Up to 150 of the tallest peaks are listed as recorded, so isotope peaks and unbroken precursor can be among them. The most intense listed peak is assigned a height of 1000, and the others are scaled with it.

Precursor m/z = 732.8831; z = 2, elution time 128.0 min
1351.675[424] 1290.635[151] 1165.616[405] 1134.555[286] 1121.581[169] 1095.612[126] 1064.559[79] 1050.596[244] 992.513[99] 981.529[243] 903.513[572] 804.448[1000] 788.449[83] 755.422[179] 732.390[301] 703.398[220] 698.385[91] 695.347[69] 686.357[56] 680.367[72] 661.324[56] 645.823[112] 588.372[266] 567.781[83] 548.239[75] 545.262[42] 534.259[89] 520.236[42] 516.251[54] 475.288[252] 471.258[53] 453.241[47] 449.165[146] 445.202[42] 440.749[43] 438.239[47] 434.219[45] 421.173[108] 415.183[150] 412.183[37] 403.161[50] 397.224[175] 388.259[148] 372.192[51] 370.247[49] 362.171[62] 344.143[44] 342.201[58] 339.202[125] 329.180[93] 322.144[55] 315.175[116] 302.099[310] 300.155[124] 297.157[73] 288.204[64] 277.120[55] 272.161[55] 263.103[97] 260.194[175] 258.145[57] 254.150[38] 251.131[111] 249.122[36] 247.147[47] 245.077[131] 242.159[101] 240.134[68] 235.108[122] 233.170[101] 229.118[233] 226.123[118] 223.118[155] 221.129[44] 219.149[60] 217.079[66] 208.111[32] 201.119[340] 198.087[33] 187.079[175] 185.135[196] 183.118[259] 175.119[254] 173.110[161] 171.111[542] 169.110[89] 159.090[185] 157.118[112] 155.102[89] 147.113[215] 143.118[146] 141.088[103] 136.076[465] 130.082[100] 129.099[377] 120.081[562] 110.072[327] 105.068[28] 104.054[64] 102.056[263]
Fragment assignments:
ion	m/z
y1	147.113
y2	260.194
y3	388.259
y4	475.288
y5	588.372
y6	703.398
y7	804.448
y8	903.513
y9	1050.596
y10	1165.616
y12	1351.675
b2	171.111
b3	300.155
b4	415.183
b6	661.324
y3-H2O	370.247
a2	143.118
a3	272.161
int(GED)	302.099
int(LSQ)	329.180
int(DFV)	362.171
int(GEDF)	449.165
imm(E)	102.056
imm(F)	120.081
Candidates, best first:
* IGEDFVTDLSQLK: 99%
Chemical formula: C65H105N15O23
Calculated monoisotopic mass: 1463.7508 Da
Backbone bonds with an ion: 12 of 12
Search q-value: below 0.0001

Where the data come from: The sample originates from Gallus gallus. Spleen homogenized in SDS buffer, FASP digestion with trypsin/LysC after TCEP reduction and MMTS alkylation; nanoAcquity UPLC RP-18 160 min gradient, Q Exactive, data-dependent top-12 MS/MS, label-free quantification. Recorded for this sample: strain: specific-pathogen-free White Leghorn; material: spleen; time: 4 days post-infection. The peptides result from digestion with trypsin. Instrument: Q Exactive.